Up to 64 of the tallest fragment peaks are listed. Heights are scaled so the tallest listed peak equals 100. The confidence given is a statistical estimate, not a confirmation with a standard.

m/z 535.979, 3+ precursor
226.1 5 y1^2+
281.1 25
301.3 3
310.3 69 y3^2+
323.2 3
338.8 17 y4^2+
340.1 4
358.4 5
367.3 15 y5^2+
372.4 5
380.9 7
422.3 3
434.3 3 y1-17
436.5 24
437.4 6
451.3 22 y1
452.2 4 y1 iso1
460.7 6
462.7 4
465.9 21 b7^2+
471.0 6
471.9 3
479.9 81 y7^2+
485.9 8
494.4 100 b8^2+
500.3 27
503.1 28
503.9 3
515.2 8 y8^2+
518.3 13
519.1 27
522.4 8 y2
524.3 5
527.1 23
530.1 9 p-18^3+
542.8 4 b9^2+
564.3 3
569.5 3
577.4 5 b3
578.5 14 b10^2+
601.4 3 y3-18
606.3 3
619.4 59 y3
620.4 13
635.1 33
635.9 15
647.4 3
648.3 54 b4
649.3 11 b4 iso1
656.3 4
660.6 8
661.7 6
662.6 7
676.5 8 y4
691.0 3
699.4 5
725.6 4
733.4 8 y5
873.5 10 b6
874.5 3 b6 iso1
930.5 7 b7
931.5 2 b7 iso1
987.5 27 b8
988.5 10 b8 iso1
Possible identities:
1. [+304.2071]-GSQAPQGGPAK[+304.2071] - 99%
Modified residues: a TMTpro tag on the N-terminus and a TMTpro tag on K11
Calculated monoisotopic mass: 1604.9131 Da
Explained intensity: 63%
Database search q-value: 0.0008
Protein: Calcium/calmodulin-dependent protein kinase kinase 1 (Camkk1, P97756)
Position in protein: 178-188
Species: Rattus norvegicus
Residues the ladder does not order: G1-Q3, P5-Q6

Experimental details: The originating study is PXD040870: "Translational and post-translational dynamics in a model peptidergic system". The sample is from Rattus norvegicus. The sample: strain: Sprague Dawley; material: supraoptic nucleus (neuronal cell bodies); group: treatments mixed within TMT plex: control and 48 h water deprivation; fraction: 13. The protein sample was treated with trypsin for digestion. MS instrument: Orbitrap Fusion Lumos | fragmentation: CID. MS2 resolution: low (0.5 m/z tolerance).